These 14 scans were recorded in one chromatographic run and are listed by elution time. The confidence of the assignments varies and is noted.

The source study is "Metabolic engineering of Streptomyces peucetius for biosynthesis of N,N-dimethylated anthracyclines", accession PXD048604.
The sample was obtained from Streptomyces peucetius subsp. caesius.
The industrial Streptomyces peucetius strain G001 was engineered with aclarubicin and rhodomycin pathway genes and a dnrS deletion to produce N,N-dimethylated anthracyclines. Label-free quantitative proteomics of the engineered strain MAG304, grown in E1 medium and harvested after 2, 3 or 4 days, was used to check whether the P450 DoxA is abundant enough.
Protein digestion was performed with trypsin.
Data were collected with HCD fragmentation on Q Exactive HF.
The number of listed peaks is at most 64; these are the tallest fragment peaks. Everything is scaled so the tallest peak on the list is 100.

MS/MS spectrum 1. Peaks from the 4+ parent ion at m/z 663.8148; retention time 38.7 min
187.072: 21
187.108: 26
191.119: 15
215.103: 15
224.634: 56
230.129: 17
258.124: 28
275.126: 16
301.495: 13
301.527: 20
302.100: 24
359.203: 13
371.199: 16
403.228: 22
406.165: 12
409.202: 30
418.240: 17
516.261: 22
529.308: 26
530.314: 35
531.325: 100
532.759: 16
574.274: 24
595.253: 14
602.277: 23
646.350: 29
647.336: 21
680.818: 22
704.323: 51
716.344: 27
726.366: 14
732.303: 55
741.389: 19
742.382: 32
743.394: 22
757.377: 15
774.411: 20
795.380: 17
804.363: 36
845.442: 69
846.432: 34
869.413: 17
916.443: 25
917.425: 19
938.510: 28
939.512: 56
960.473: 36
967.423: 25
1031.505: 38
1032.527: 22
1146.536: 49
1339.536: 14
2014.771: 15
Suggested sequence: N(+0.98)GEGVHHIAFGTADVDADAQDIRDK
Conf.: confident, 98%
Matched peaks:
187.072 → int(GE)
187.108 → int(DV-CO)
215.103 → int(DV)
275.126 → int(HH)
302.100 → b3
418.240 → y3
516.261 → y9²⁺
531.325 → y4
595.253 → b6
602.277 → b12-H2O²⁺
646.350 → y5
680.818 → y12²⁺
704.323 → b14²⁺
716.344 → y13²⁺
732.303 → b7
757.377 → y6-NH3
774.411 → y6
795.380 → y15²⁺
845.442 → y7
916.443 → b9
960.473 → y8
1031.505 → y9
1146.536 → y10

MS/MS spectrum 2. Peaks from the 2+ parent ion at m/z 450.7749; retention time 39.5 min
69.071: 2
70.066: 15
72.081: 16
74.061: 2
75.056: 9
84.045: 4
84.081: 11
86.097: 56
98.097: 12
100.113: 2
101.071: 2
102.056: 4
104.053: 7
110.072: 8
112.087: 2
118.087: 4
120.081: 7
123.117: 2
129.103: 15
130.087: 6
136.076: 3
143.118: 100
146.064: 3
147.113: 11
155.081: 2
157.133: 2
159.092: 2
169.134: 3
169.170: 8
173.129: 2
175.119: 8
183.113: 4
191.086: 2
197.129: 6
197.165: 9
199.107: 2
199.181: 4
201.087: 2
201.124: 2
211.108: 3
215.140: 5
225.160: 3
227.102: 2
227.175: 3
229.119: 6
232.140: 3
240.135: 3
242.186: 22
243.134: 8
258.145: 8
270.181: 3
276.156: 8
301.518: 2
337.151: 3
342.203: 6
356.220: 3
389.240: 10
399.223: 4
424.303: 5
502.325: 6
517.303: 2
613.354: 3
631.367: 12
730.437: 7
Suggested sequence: (+57.02)-IVEILEK
Conf.: fairly confident, 90%
Matched peaks:
72.081 → imm. V
84.045 → imm. E-H2O
84.081 → imm. K-NH3
86.097 → imm. L/I
102.056 → imm. E
129.103 → y1-H2O
130.087 → y1-NH3
143.118 → a1
147.113 → y1
199.181 → int(IL-CO)
201.124 → int(VE-CO)
211.108 → int(VE-H2O)
215.140 → int(EI-CO)
227.175 → int(IL)
229.119 → int(VE)
242.186 → a2
243.134 → int(EI)
258.145 → y2-H2O
270.181 → b2
276.156 → y2
342.203 → int(VEI)
356.220 → int(EIL)
389.240 → y3
399.223 → b3
502.325 → y4
613.354 → y5-H2O
631.367 → y5
730.437 → y6

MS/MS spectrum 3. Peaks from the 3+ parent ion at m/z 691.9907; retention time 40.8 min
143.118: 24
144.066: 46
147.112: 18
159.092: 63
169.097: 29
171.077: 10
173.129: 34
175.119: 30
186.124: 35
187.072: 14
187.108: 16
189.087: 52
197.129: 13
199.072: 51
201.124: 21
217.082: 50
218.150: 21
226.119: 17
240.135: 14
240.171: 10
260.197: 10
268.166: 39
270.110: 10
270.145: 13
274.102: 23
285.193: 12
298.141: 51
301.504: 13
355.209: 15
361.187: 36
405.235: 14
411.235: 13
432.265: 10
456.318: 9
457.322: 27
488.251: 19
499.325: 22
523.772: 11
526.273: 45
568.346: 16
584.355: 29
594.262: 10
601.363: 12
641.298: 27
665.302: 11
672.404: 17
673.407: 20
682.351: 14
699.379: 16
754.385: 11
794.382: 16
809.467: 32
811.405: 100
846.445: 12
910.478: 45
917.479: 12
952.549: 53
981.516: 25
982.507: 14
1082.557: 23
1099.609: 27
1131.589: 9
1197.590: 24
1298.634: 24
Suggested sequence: DTVSGEWTDTAVGLDGNHAK selected as M+1
Conf.: confident, 99%
Matched peaks:
147.112 → y1
159.092 → imm. W
169.097 → int(VS-H2O)
187.072 → int(GE)
187.108 → int(VS)
189.087 → a2
199.072 → b2-H2O
201.124 → y2-NH3
217.082 → b2
218.150 → y2
274.102 → int(SGE)
298.141 → b3-H2O
355.209 → y3
526.273 → y5
641.298 → y6
754.385 → y7
794.382 → y8-NH3
811.405 → y8
910.478 → y9
981.516 → y10
1082.557 → y11
1197.590 → y12
1298.634 → y13

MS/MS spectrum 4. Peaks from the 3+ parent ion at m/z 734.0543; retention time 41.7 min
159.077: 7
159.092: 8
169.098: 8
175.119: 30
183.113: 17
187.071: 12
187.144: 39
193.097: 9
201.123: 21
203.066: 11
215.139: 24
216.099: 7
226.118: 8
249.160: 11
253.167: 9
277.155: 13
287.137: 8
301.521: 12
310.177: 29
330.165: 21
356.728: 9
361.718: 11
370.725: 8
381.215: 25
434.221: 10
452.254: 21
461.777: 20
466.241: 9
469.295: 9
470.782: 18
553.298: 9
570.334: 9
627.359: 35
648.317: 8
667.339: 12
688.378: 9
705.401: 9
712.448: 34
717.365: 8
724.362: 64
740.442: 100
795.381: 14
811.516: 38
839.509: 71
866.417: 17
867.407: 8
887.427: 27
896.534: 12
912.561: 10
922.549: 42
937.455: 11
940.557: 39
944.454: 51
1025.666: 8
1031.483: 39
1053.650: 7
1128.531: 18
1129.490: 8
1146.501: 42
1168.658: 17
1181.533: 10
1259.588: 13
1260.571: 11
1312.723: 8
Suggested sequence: LRAQTGLVTLDSGYGNTAAYK selected as M+1
Conf.: confident, 99%
Matched peaks:
159.077 → int(TG)
183.113 → int(VT-H2O)
187.144 → int(TL-CO)
201.123 → int(VT)
203.066 → int(DS)
215.139 → int(TL)
216.099 → int(NT)
253.167 → b2-NH3
277.155 → y5²⁺
287.137 → int(QTG)
310.177 → y2
330.165 → int(TLD)
361.718 → b7-H2O²⁺
370.725 → b7²⁺
381.215 → y3
452.254 → y4
461.777 → b9-H2O²⁺
469.295 → b4
470.782 → b9²⁺
553.298 → y5
570.334 → b5
627.359 → b6
667.339 → y6
712.448 → a7
724.362 → y7
740.442 → b7
811.516 → a8
839.509 → b8
887.427 → y8
912.561 → a9
922.549 → b9-H2O
940.557 → b9
944.454 → y9
1031.483 → y10
1053.650 → b10
1129.490 → y11-NH3
1146.501 → y11
1168.658 → b11
1259.588 → y12
1312.723 → b13

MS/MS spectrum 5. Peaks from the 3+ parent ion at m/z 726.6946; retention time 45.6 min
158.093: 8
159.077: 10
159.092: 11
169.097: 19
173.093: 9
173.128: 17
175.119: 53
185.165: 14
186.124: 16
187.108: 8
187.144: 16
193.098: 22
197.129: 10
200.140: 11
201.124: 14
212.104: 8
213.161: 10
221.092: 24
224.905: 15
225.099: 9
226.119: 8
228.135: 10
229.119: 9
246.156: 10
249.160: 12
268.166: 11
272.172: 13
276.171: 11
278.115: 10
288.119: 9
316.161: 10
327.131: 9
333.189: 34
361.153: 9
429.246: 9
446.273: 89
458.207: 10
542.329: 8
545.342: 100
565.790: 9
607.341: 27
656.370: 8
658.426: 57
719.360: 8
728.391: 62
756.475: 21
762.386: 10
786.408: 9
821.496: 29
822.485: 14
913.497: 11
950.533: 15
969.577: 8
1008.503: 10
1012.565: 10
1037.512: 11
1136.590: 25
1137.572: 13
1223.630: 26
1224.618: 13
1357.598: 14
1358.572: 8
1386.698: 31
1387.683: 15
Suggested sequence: YGGTEVK(+57.02)YSGEEYLVLSAR
Conf.: fairly confident, 85%
Matched peaks:
158.093 → y1-NH3
159.077 → int(GT)
173.128 → int(LS-CO)
175.119 → y1
185.165 → int(LV-CO)
193.098 → a2
201.124 → int(LS)
213.161 → int(LV)
221.092 → b2
229.119 → int(EV)
246.156 → y2
278.115 → b3
288.119 → int(GTE)
316.161 → y3-NH3
333.189 → y3
361.153 → b4-H2O
429.246 → y4-NH3
446.273 → y4
545.342 → y5
658.426 → y6
786.408 → y13²⁺
821.496 → y7
950.533 → y8
1136.590 → y10
1223.630 → y11
1357.598 → b12
1386.698 → y12

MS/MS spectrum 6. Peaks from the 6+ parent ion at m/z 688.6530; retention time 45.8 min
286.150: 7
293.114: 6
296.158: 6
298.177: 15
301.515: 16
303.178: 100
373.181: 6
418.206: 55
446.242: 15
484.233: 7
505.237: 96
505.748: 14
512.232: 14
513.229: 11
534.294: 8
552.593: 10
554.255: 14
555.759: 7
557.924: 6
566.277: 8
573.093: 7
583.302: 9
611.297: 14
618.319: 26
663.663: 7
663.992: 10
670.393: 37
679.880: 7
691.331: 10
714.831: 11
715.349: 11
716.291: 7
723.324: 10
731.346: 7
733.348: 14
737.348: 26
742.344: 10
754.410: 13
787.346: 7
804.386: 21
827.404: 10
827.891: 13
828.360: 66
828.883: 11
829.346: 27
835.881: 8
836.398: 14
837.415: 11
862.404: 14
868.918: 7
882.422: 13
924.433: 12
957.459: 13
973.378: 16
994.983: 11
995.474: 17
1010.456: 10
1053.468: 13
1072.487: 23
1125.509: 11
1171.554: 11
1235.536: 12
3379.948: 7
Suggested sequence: IC(+57.02)THVGC(+57.02)PISLYEQQTHHVLC(+57.02)PC(+57.02)HQSTFDLSDGAR selected as M+3
Conf.: fairly confident, 85%
Matched peaks:
286.150 → y3-NH3
293.114 → int(YE)
298.177 → int(PIS)
303.178 → y3
418.206 → y4
484.233 → a4
505.237 → y5
512.232 → b4
554.255 → b10-H2O²⁺
583.302 → a5
611.297 → b5
618.319 → y6
715.349 → y7-H2O
733.348 → y7
787.346 → y14-NH3²⁺
828.360 → b7
862.404 → y8-H2O
1072.487 → b18-H2O²⁺
1125.509 → b10

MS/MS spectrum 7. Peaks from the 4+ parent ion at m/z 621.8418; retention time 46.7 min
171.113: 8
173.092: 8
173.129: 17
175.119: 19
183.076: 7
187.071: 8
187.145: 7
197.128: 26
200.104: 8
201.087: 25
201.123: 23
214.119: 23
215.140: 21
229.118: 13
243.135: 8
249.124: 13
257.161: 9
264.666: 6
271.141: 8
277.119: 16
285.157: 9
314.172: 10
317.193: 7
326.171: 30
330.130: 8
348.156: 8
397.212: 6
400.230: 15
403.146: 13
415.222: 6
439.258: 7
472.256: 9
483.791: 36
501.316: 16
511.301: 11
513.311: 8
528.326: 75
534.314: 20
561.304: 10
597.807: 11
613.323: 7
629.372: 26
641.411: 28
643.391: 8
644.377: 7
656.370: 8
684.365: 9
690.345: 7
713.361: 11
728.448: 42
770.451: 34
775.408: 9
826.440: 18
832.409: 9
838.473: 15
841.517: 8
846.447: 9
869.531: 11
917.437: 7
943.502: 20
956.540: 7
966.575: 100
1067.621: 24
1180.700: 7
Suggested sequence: AAAAQKN(+0.98)GLFEAEITPVEIPQRK selected as M+2
Conf.: fairly confident, 85%
Matched peaks:
171.113 → int(GL)
173.092 → int(EA-CO)
183.076 → int(EA-H2O)
187.145 → int(IT-CO)
197.128 → int(PV)
200.104 → int(AQ)
201.087 → int(EA)
201.123 → int(VE-CO)
214.119 → b3
215.140 → int(IT)
229.118 → int(VE)
243.135 → int(EI)
249.124 → int(FE-CO)
257.161 → a4
264.666 → y4²⁺
271.141 → int(AAQ)
277.119 → int(FE)
285.157 → b4
314.172 → int(AEI)
326.171 → int(PVE)
330.130 → int(EAE)
348.156 → int(FEA)
415.222 → int(AEIT)
439.258 → int(PVEI)
483.791 → y8²⁺
511.301 → y4-NH3
528.326 → y4
534.314 → y9²⁺
641.411 → y5
713.361 → b8
770.451 → y6
826.440 → b9
966.575 → y8
1067.621 → y9
1180.700 → y10

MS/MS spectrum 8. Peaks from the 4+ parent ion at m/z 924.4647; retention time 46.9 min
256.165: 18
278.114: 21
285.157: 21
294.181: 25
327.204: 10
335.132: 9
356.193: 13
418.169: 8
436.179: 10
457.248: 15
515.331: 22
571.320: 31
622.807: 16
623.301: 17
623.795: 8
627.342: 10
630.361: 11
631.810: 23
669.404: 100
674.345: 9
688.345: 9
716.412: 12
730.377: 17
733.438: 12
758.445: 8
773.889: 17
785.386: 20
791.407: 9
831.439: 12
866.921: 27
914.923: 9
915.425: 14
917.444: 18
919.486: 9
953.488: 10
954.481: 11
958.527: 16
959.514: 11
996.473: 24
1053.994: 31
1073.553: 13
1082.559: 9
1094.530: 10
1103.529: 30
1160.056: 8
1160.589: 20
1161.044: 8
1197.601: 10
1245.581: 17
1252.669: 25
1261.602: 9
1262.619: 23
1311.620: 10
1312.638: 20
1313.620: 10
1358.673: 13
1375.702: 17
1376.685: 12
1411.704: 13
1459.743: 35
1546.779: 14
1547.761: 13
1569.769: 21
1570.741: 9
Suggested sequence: QLAAHLVDAGNDGLIVN(+0.98)GTTGESPTTSDAEKDQLVR selected as M+1
Conf.: fairly confident, 90%
Matched peaks:
256.165 → int(LAA)
515.331 → y4
622.807 → b13-H2O²⁺
623.301 → b13-NH3²⁺
630.361 → y5
631.810 → b13²⁺
688.345 → b14²⁺
716.412 → b7-NH3
730.377 → y13²⁺
733.438 → b7
758.445 → y6
773.889 → y14²⁺
831.439 → b8-NH3
866.921 → y16²⁺
917.444 → y17²⁺
919.486 → b9
958.527 → y8
996.473 → y19²⁺
1053.994 → y20²⁺
1073.553 → y9
1094.530 → y21-H2O²⁺
1103.529 → y21²⁺
1160.056 → y22²⁺
1160.589 → y10
1245.581 → b13-NH3
1262.619 → b13
1358.673 → b14-NH3
1375.702 → b14
1459.743 → y13
1546.779 → y14

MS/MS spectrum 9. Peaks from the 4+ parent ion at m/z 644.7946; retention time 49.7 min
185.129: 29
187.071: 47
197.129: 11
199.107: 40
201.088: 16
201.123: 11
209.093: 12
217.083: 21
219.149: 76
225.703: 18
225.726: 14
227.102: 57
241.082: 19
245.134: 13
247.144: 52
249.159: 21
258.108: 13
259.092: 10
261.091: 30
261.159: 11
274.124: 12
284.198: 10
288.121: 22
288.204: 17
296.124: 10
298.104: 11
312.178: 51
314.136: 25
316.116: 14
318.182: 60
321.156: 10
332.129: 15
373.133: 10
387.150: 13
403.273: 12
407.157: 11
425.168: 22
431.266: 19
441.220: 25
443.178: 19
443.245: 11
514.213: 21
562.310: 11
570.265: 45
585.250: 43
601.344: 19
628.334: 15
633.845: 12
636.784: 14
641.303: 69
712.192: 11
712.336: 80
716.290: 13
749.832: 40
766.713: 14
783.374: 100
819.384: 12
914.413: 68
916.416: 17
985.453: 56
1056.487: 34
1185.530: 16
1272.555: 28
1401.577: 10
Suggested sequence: FVALMEAGEEPESEAAMAAAEEHR selected as M+1
Conf.: confident, 99%
Matched peaks:
185.129 → int(AL)
187.071 → int(GE)
199.107 → int(EP-CO)
201.088 → int(EA)
209.093 → int(EP-H2O)
217.083 → int(ES)
219.149 → a2
227.102 → int(EP)
241.082 → int(EE-H2O)
245.134 → int(LM)
247.144 → b2
258.108 → int(EAG)
259.092 → int(EE)
261.091 → int(ME)
274.124 → int(AAM)
284.198 → int(VAL)
288.121 → int(SEA)
296.124 → int(PES-H2O)
298.104 → int(GEE-H2O)
312.178 → y2
314.136 → int(PES)
316.116 → int(GEE)
318.182 → b3
321.156 → y5²⁺
332.129 → int(MEA)
387.150 → int(EAGE)
403.273 → a4
431.266 → b4
441.220 → y3
443.178 → int(EPES)
514.213 → int(PESEA)
562.310 → b5
570.265 → y4
585.250 → int(PESEAA)
636.784 → y12²⁺
641.303 → y5
712.336 → y6
749.832 → y14²⁺
783.374 → y7
914.413 → y8
985.453 → y9
1056.487 → y10
1185.530 → y11
1272.555 → y12

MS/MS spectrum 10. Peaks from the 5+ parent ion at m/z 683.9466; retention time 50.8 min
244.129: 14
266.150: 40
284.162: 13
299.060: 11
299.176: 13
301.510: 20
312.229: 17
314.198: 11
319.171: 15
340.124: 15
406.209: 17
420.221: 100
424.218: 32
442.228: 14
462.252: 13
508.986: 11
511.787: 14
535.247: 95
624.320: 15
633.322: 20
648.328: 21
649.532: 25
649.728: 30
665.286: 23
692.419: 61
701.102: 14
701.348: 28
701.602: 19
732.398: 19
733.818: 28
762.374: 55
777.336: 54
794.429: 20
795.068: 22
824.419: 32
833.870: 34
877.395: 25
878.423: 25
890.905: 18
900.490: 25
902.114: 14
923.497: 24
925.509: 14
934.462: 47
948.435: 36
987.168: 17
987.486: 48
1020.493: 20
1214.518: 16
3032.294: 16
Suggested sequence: TAPSVGTPADLGRVDVVLLSHDEHADNLDTSGR selected as M+1
Conf.: confident, 99%
Matched peaks:
244.129 → int(SVG)
266.150 → int(PSV-H2O)
284.162 → int(PSV)
312.229 → int(VVL)
319.171 → y3
340.124 → int(SHD)
420.221 → y4
442.228 → int(PSVGT)
535.247 → y5
648.328 → y6
665.286 → y12²⁺
733.818 → y13²⁺
762.374 → y7
777.336 → y14²⁺
833.870 → y15²⁺
877.395 → y8
878.423 → y24³⁺
902.114 → y25³⁺
934.462 → y26³⁺
948.435 → y9
987.168 → y28³⁺
1214.518 → y11

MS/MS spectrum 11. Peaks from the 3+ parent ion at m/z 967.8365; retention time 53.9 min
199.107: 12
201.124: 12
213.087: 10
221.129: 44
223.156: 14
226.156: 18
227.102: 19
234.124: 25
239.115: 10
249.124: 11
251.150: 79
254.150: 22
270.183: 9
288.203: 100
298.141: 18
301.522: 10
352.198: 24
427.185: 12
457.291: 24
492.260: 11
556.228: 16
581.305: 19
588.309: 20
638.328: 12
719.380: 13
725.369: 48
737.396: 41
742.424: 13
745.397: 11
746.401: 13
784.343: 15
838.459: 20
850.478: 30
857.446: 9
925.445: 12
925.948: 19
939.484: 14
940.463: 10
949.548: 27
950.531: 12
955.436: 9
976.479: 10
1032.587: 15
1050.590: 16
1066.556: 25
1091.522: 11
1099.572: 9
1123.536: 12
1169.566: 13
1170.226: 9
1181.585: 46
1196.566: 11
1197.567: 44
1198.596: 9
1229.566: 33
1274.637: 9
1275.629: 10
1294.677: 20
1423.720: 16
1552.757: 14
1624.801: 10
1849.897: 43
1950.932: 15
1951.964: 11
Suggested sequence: IHTSAAGVLVTPEAEEIDVEIHANDLR selected as M+2
Conf.: confident, 99%
Matched peaks:
199.107 → int(TP)
201.124 → int(VT)
223.156 → a2
227.102 → int(PE)
239.115 → int(HT)
251.150 → b2
270.183 → int(GVL)
288.203 → y2
298.141 → int(PEA)
352.198 → b3
427.185 → int(PEAE)
492.260 → b5-H2O
556.228 → int(PEAEE)
581.305 → b6
588.309 → y5
638.328 → b7
719.380 → b8-H2O
725.369 → y6
737.396 → b8
838.459 → y7
850.478 → b9
925.445 → y16²⁺
925.948 → y16²⁺ 13C
949.548 → b10
1032.587 → b11-H2O
1050.590 → b11
1066.556 → y9
1181.585 → y10
1274.637 → y24²⁺
1294.677 → y11
1423.720 → y12
1552.757 → y13
1849.897 → y16
1950.932 → y17

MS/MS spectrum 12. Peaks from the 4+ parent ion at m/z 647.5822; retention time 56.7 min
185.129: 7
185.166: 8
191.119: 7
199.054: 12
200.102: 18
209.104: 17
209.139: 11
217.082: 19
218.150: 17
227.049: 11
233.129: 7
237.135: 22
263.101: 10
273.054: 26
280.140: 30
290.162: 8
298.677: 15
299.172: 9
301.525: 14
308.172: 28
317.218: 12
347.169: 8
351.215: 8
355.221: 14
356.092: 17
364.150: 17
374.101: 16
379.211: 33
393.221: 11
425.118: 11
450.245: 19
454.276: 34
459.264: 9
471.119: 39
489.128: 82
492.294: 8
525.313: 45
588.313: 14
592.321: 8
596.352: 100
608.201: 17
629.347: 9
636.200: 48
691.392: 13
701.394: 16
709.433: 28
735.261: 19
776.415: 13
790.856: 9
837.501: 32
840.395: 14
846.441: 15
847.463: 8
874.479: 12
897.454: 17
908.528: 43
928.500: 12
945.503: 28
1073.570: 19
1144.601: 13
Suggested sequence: C(+39.99)ETDFVAKGDKFQAVAGALAAHVAK
Conf.: leaning, 75%
Matched peaks:
185.129 → int(AL)
200.102 → int(QA)
209.104 → int(AH)
209.139 → int(HV-CO)
217.082 → int(TD)
218.150 → y2
237.135 → int(HV)
263.101 → int(DF)
273.054 → b2
280.140 → int(AAH)
290.162 → y6-NH3²⁺
298.677 → y6²⁺
299.172 → int(QAV)
308.172 → int(AHV)
317.218 → y3
347.169 → int(FQA)
355.221 → y7²⁺
356.092 → b3-H2O
364.150 → int(TDF)
374.101 → b3
379.211 → int(AAHV)
393.221 → int(LAAH)
454.276 → y4
471.119 → b4-H2O
489.128 → b4
525.313 → y5
596.352 → y6
608.201 → a5
636.200 → b5
709.433 → y7
735.261 → b6
790.856 → b14²⁺
837.501 → y9
840.395 → b15²⁺
908.528 → y10

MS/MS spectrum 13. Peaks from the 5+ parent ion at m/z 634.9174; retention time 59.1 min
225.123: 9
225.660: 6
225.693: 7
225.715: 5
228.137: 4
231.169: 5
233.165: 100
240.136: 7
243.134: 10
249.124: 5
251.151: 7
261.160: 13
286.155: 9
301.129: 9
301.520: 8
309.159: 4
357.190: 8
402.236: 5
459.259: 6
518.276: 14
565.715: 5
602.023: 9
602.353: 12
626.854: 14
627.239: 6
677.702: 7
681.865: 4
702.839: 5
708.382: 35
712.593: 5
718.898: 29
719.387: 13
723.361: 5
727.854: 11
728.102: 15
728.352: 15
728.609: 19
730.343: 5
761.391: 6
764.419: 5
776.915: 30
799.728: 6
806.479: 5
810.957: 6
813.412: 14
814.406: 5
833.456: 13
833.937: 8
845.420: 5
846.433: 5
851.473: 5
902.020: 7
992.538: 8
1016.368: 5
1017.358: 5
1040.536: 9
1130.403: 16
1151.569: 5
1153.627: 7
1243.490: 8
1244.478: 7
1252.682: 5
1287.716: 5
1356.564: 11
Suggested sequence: FITSGEHDMEENILHYVLARPEGAGPGTK selected as M+2
Conf.: fairly confident, 90%
Matched peaks:
228.137 → int(NI)
233.165 → a2
251.151 → int(LH)
261.160 → b2
301.129 → int(HY)
402.236 → y4
459.259 → y5
518.276 → y15³⁺
626.854 → y13²⁺
708.382 → y14²⁺
761.391 → y21³⁺
776.915 → y15²⁺
799.728 → y22³⁺
813.412 → y9
833.456 → y16²⁺
845.420 → y23³⁺
1040.536 → y11
1153.627 → y12
1252.682 → y13

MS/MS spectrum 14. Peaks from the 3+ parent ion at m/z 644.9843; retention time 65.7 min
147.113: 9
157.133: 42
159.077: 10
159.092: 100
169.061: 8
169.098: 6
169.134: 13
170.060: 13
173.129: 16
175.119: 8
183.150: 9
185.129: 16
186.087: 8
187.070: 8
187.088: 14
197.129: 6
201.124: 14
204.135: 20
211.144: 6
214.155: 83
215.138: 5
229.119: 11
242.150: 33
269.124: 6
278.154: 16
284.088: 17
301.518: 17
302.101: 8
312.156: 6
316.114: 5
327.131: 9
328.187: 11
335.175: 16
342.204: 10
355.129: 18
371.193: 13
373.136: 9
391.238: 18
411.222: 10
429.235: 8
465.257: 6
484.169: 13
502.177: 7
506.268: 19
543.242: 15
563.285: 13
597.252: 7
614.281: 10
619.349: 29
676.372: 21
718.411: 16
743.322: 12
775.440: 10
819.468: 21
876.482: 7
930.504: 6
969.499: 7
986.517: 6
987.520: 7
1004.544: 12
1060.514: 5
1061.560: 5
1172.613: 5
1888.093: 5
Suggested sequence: (+57.02)-ALEGDAEWGQTVLDLMK
Conf.: leaning, 65%
Matched peaks:
147.113 → y1
159.077 → int(EG-CO)
159.092 → imm. W
169.061 → int(EG-H2O)
173.129 → int(TV-CO)
186.087 → int(GQ)
187.070 → int(EG)
201.124 → int(TV)
214.155 → a2
229.119 → int(LD)
242.150 → b2
278.154 → y2
284.088 → int(EGD-H2O)
302.101 → int(EGD)
316.114 → int(DAE)
328.187 → int(VLD)
342.204 → int(LDL)
371.193 → b3
373.136 → int(EGDA)
391.238 → y3
429.235 → int(TVLD)
465.257 → y8-H2O²⁺
506.268 → y4
543.242 → b5
614.281 → b6
619.349 → y5
718.411 → y6
743.322 → b7
819.468 → y7
930.504 → y8-NH3
987.520 → y9-NH3
1004.544 → y9
1172.613 → y10-H2O